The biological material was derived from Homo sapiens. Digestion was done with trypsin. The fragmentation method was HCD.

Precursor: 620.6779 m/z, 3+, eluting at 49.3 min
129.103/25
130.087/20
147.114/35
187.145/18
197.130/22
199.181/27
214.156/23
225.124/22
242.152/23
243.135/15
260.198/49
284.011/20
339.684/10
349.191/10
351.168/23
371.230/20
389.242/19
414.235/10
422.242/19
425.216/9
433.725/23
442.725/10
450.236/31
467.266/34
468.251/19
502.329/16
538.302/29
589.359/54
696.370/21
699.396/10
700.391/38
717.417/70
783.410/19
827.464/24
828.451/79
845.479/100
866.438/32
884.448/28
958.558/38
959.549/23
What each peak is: {"y7": 845.479, "y7-NH3": 828.451, "y6": 717.417, "y5": 589.359, "y2": 260.198, "y6-NH3": 700.391, "y8": 958.558, "y1": 147.114, "b5-H2O": 467.266, "b6-H2O": 538.302, "b10-H2O": 884.448, "y1-H2O": 129.103, "y7-H2O": 827.464, "a2": 214.156, "b2": 242.152, "b2-NH3": 225.124, "b8-H2O": 696.370, "y1-NH3": 130.087, "y3-H2O": 371.230, "b9-H2O": 783.410, "b5-NH3": 468.251, "y3": 389.242, "y4": 502.329, "internal LE": 243.135, "y7-H2O^2": 414.235}
Best candidate: QLGSVATGSTLQQSLELK
Estimated confidence: firm
Could also be: none
Elemental formula: C79H138N22O29 | Calculated mass: 1859.0000 Da | Precursor error: +6.4 ppm | Precursor neutral mass: 1859.012 Da